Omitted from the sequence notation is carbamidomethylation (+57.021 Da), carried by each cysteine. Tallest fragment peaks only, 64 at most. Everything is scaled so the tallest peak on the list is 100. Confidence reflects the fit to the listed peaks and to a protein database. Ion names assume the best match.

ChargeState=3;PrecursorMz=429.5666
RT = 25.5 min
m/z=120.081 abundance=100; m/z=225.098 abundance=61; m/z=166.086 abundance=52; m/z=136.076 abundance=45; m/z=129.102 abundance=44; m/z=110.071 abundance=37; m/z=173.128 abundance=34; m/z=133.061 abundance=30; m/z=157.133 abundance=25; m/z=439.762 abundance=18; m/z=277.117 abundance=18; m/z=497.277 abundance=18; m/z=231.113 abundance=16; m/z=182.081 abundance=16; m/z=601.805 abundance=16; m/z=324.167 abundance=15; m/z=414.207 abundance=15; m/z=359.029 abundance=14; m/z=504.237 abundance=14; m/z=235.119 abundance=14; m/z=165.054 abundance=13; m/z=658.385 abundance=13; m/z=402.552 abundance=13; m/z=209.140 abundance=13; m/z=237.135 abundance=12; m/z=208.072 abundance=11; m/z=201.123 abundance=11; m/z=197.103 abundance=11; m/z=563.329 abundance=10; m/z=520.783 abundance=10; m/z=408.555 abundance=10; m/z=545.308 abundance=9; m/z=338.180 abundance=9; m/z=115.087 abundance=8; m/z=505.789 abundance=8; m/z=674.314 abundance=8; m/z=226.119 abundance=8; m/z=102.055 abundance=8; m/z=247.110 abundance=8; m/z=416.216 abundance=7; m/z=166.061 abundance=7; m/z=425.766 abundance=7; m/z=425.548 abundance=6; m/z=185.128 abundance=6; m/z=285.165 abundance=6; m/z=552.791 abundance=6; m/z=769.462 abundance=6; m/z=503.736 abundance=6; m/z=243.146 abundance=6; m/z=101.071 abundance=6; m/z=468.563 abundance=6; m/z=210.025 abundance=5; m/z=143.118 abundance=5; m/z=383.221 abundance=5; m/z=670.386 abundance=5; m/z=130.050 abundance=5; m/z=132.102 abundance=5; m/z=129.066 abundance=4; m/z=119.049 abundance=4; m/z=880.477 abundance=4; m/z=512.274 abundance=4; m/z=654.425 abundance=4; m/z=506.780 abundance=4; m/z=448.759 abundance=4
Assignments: 120.081: immonium F; 225.098: b2; 166.086: y1; 110.071: immonium H; 439.762: b8++; 277.117: y2-NH3; 497.277: b9++; 324.167: b3; 197.103: a2; 552.791: b10-NH3++; 101.071: immonium Q; 383.221: b7++
Shortlist:
* SHVNKKALDQF [secure, 99%]
Elemental formula: C57H91N17O17
Monoisotopic mass: 1285.6779 Da
Explained intensity: 37%
Residues the ladder does not order: S1-H2, N4-A7

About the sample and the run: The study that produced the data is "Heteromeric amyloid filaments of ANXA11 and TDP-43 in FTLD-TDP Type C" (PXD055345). Taxon: Homo sapiens. Conditions of this sample: material: prefrontal cortex, sarkosyl-insoluble filament extract; clinical group: FTLD-TDP type C; extract: sarkosyl-insoluble, chymotrypsin digest; fraction: 2. The peptides result from digestion with chymotrypsin. The instrument was Q Exactive Plus, and the fragmentation method was HCD.